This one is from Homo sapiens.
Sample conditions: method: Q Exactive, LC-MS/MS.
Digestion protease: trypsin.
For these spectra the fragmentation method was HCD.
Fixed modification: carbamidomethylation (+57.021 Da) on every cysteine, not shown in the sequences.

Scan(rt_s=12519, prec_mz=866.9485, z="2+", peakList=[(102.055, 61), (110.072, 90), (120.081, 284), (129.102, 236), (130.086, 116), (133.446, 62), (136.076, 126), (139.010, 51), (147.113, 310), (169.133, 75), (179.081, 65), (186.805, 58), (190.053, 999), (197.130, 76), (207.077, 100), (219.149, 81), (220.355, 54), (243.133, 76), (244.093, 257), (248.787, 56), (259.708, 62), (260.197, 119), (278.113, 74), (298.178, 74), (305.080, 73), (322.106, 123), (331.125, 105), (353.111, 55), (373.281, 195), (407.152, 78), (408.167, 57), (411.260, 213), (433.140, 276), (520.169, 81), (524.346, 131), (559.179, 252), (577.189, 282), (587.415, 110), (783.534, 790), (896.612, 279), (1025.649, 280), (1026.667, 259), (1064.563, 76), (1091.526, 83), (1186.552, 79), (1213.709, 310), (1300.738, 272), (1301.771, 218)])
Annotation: 147.113 y1 +K, 260.197 y2 +I, 373.281 y3 +I, 587.415 y5 +TL, 783.534 y7 +PV, 896.612 y8 +I, 1025.649 y9 +E, 1213.709 y11 +GM, 1300.738 y12 +S, 190.053 b1 +[Acetyl]-M[Oxidation], 305.080 b2 +D, 433.140 b3 +Q, 520.169 b4 +S, 577.189 b5 +G, 129.102 y1-H2O, 130.086 y1-NH3, 559.179 b5-H2O, 169.133 internal PV-CO, 197.130 internal PV, 243.133 internal EI, 244.093 internal DQ, 298.178 internal PVT, 331.125 internal DQS, 411.260 internal IPVT, 524.346 internal PVTLI, 102.055 imm(E)
Proposed sequence: [Acetyl]-M[Oxidation]DQSGMEIPVTLIIK (very strong, 99%)
Elemental formula: C75H129N17O25S2 | Calculated mass: 1731.8787 Da | Precursor mass error: +2.2 ppm | Cleavages seen: 12 of 14 | From protein: Homocysteine-responsive endoplasmic reticulum-resident ubiquitin-like domain member 2 protein (HERPUD2, Q9BSE4) | Position in protein: 1-15 | Species: Homo sapiens | Observed mass: 1731.882 Da